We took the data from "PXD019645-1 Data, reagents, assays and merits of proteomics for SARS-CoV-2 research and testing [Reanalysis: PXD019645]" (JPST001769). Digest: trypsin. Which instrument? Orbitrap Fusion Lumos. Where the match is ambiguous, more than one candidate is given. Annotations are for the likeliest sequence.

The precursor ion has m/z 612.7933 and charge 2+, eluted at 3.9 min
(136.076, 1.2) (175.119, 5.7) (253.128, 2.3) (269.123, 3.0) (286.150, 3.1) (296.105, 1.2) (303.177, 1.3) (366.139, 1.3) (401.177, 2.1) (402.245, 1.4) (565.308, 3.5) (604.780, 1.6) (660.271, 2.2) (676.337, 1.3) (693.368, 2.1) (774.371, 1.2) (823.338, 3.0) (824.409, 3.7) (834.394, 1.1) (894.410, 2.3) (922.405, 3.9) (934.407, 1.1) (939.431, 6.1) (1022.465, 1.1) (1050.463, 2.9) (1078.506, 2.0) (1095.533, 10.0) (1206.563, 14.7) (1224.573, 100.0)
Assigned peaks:
m/z 175.119: y(1)
m/z 303.177: y(2)
m/z 402.245: y(3)
m/z 565.308: y(4)
m/z 693.368: y(5)
m/z 824.409: y(6)
m/z 939.431: y(7)
m/z 1095.533: y(8)
m/z 286.150: b(2)
m/z 401.177: b(3)
m/z 660.271: b(5)
m/z 823.338: b(6)
m/z 922.405: b(7)
m/z 1050.463: b(8)
m/z 676.337: y(5)-NH3
m/z 1078.506: y(8)-NH3
m/z 269.123: b(2)-NH3
m/z 894.410: a(7)
m/z 1022.465: a(8)
m/z 1224.573: p
m/z 136.076: immonium Y
Candidate peptides:
1. ERDMQYVQR (prob. 99%)
Mods: none | Precursor mass error: +0.3 ppm | Explained intensity: 87% | Bond coverage: 8 of 8 | Measured neutral mass: 1223.572 Da